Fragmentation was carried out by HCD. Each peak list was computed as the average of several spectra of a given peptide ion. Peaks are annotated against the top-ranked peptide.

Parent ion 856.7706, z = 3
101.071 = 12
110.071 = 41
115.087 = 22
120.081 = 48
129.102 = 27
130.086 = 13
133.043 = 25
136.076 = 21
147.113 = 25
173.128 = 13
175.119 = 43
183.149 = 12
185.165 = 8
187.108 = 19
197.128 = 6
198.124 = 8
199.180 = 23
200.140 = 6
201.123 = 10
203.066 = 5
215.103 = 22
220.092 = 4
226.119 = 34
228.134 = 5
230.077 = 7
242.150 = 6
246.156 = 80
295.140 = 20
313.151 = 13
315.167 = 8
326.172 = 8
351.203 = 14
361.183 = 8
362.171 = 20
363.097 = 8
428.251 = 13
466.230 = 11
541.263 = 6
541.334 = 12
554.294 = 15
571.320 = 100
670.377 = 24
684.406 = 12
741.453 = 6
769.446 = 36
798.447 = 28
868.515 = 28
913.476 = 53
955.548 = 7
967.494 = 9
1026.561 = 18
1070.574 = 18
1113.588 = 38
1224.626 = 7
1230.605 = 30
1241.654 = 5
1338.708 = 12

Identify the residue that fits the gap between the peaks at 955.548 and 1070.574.
Gap: 115.026 | Match: aspartate (D) | Residue mass: 115.027

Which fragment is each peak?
{"175.119": "y1 +R", "246.156": "y2 +A", "361.183": "y3 +D", "571.320": "y5 +PL", "684.406": "y6 +I", "798.447": "y7 +N", "913.476": "y8 +N(+0.98)", "1026.561": "y9 +I", "1113.588": "y10 +S", "1241.654": "y11 +Q", "1338.708": "y12 +P", "315.167": "b3 +KGE", "428.251": "b4 +I", "541.334": "b5 +L", "670.377": "b6 +E", "769.446": "b7 +V", "868.515": "b8 +V", "955.548": "b9 +S", "1070.574": "b10 +D", "1230.605": "b11 +C(+57.02)", "554.294": "y5-NH3", "1224.626": "y11-NH3", "741.453": "a7", "173.128": "internal SI-CO", "187.108": "internal VS", "198.124": "internal PQ-CO", "200.140": "internal NI-CO", "201.123": "internal SI", "203.066": "internal SD", "226.119": "internal PQ", "228.134": "internal NI", "230.077": "internal N(+0.98)N", "295.140": "internal PQS-H2O", "313.151": "internal PQS", "326.172": "internal PLD", "363.097": "internal SDC(+57.02)", "541.263": "internal PQSIN(+0.98)", "101.071": "imm Q", "133.043": "imm C(cam)"}

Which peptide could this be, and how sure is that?
- KGEILEVVSDC(+57.02)PQSIN(+0.98)NIPLDAR: 0.95

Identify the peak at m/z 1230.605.
It is b11 at m/z 1230.605: the first 11 residues (KGEILEVVSDC), charge 1+.

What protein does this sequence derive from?
Putative sulfur carrier protein YedF (yedF, P0AA31), residues 33 to 55.

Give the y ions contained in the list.
y1, y2, y3, y5, y6, y7, y8, y9, y10, y11 and y12.